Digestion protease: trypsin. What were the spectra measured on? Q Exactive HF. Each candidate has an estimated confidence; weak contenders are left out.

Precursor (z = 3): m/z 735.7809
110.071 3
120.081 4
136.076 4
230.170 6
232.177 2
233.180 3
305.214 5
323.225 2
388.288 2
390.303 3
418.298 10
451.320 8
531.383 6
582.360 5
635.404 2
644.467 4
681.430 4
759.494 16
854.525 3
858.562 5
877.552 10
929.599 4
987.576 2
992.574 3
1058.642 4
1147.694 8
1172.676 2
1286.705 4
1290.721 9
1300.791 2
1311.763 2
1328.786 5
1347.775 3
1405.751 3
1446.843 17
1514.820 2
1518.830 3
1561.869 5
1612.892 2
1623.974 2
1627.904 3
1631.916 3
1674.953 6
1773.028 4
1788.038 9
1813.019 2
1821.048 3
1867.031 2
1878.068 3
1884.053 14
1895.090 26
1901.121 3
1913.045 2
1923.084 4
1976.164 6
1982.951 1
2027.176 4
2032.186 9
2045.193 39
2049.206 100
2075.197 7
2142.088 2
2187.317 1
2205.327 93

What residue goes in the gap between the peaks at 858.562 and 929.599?
The gap amounts to 71.037; the matching residue is alanine (A) at residue mass 71.037.

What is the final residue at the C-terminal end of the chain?
It is lysine (K).

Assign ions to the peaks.
451.320 (y1 +K[TMTpro]), 582.360 (y2 +M), 681.430 (y3 +V), 877.552 (y5 +PV), 1147.694 (y7 +NR), 1347.775 (y9 +AE), 1446.843 (y10 +V), 1561.869 (y11 +D), 1674.953 (y12 +L), 1788.038 (y13 +L), 418.298 (b1 +[TMTpro]-L), 531.383 (b2 +L), 644.467 (b3 +L), 759.494 (b4 +D), 858.562 (b5 +V), 929.599 (b6 +A), 1058.642 (b7 +E), 1172.676 (b8 +N), 1328.786 (b9 +R), 1623.974 (b12 +PVV), 1311.763 (b9-NH3), 390.303 (a1), 1300.791 (a9), 2205.327 (prec), 305.214 (cleaved tag)

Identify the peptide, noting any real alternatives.
[TMTpro]-LLLDVAENRPVVMK[TMTpro] [99%]